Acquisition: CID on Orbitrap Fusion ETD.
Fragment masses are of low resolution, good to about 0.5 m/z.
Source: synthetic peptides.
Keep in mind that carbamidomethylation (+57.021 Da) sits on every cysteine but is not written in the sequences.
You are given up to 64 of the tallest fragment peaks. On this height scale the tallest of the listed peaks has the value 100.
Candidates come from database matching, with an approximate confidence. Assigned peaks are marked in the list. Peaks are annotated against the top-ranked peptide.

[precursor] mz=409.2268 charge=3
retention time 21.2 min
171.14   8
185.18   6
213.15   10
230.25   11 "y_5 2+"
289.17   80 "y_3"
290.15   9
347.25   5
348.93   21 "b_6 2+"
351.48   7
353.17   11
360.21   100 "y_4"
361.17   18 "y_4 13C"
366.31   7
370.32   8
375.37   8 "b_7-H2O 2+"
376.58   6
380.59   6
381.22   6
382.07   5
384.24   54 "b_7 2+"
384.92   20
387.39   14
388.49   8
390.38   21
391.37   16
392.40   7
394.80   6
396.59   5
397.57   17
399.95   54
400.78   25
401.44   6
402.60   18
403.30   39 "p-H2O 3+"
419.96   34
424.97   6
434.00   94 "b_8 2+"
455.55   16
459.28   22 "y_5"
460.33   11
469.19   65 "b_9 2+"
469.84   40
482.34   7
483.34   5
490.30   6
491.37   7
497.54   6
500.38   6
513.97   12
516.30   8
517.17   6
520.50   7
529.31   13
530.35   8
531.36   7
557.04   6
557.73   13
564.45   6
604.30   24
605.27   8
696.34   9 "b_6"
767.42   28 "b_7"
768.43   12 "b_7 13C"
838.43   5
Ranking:
#1 PRELAEAVAGGR, probability 99%
Modifications: none; Formula: C51H88N18O17; Calculated mass: 1224.6575 Da; Precursor mass error: +0.9 ppm; Share of listed intensity explained: 49%; Backbone bonds with an ion: 4 of 11; Cleavage: one end was not made by the enzyme